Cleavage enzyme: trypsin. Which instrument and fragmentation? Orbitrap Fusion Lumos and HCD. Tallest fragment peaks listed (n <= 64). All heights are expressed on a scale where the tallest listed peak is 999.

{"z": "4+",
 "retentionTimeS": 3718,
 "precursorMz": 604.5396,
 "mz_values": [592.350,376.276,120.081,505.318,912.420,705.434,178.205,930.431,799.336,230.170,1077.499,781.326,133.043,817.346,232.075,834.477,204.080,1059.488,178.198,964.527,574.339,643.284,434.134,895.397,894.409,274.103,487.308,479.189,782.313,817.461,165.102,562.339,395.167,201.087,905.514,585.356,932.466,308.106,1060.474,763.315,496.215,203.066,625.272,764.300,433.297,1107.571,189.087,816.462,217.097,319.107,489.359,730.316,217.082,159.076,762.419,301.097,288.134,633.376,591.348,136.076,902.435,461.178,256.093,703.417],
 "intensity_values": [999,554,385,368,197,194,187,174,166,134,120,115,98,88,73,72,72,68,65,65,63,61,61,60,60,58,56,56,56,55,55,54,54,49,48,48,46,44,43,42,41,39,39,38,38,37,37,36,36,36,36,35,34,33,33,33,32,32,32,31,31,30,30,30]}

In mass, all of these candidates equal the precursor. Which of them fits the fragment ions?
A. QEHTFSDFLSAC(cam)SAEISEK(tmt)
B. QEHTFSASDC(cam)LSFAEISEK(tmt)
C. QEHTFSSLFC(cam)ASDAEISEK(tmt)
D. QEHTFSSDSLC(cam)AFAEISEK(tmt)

The answer is QEHTFSSLFC(cam)ASDAEISEK(tmt), option C. Looking at matched b and y ions, we get 10 for A, 10 for B, 14 for C and 11 for D.

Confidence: confident
Peaks accounted for:
  592.35 y3
  376.28 y1
  120.08 F immonium
  505.32 y2
  912.42 b8-H2O
  705.43 y4
  930.43 b8
  799.34 b7-H2O
  230.17 cleaved tag
  1077.50 b9
  133.04 C(cam) immonium
  817.35 b7
  232.08 internal-C(cam)A
  834.48 y5
  204.08 internal-C(cam)A-CO
  1059.49 b9-H2O
  574.34 y3-H2O
  643.28 b5
  434.13 internal-C(cam)ASD
  274.10 internal-ASD
  487.31 y2-H2O
  479.19 b4-NH3
  395.17 b3
  201.09 internal-AE
  905.51 y6
  308.11 internal-FC(cam)
  1060.47 b9-NH3
  496.22 b4
  203.07 internal-SD
  625.27 b5-H2O
  1107.57 y8
  189.09 internal-SE-CO
  816.46 y5-H2O
  319.11 internal-C(cam)AS
  730.32 b6
  217.08 internal-SE
  159.08 internal-AS
  301.10 internal-C(cam)AS-H2O
  902.44 a8
  256.09 internal-ASD-H2O